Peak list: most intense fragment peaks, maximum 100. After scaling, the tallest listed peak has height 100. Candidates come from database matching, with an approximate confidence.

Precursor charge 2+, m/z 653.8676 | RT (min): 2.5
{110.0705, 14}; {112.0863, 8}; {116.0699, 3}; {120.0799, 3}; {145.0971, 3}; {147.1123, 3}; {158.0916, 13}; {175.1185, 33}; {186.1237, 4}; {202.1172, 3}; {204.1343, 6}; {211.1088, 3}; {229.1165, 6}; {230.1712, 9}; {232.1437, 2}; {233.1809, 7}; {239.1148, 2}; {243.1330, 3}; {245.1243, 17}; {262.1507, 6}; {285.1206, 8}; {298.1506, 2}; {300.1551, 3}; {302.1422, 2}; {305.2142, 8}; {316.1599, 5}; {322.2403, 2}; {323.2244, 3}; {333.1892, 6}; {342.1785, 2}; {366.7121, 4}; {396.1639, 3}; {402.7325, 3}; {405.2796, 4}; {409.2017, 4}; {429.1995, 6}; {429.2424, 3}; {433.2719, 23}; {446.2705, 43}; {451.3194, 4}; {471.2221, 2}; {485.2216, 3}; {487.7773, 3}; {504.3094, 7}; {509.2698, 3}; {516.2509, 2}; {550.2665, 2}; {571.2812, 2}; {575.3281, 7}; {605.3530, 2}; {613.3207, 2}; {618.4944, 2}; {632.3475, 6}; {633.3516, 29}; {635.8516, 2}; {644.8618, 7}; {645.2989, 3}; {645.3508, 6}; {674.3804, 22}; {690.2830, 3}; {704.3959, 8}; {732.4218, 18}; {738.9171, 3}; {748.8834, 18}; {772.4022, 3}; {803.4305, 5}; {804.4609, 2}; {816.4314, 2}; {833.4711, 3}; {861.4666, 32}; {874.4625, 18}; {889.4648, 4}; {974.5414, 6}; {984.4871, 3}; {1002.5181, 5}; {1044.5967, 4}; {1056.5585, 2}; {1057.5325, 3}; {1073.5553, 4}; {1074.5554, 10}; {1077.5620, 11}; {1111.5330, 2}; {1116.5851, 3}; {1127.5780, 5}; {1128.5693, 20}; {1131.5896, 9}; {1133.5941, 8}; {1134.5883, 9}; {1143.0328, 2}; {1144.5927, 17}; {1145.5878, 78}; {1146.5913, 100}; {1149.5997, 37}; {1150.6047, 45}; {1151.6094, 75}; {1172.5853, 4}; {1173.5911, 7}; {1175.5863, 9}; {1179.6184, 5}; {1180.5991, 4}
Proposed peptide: (tmtpro)-QAEVELASR (firm, 99%)
Elemental formula: C49[13C]7H96N14[15N]2O19
Error: -0.5 ppm
Share of listed intensity explained: 33%
Backbone bonds with an ion: 8 of 8
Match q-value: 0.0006
Source protein: Plectin (PLEC, Q15149)
Residues: 1649-1657
Taxon: Homo sapiens
Residues the ladder does not order: none
What each peak is: y1 +R (175.1185), y2 +S (262.1507), y3 +A (333.1892), y4 +L (446.2705), y6 +VE (674.3804), y7 +E (803.4305), y8 +A (874.4625), b1 +(tmtpro)-Q (433.2719), b2 +A (504.3094), b3 +E (633.3516), b4 +V (732.4218), b5 +E (861.4666), b6 +L (974.5414), y1-NH3 (158.0916), y2-NH3 (245.1243), y3-NH3 (316.1599), y4-NH3 (429.2424), a1 (405.2796), a3 (605.3530), a5 (833.4711), parent-H2O 2+ (644.8618), parent-NH3 2+ (645.3508), int. AEV (300.1551), int. AEVE (429.1995), R-NH3 immonium (112.0863), cleaved tag (305.2142)

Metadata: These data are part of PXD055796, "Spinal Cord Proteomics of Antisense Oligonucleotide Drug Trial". In terms of species, the sample is from Homo sapiens. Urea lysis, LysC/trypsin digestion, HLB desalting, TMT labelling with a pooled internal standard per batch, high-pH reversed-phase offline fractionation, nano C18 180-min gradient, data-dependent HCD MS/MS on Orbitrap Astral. Sample conditions: run type: fraction series; material: spinal cord tissue; extract: high-pH reversed-phase peptide fraction; fraction: 43. Proteins were proteolysed with trypsin. Run on Orbitrap Astral, fragmented with HCD.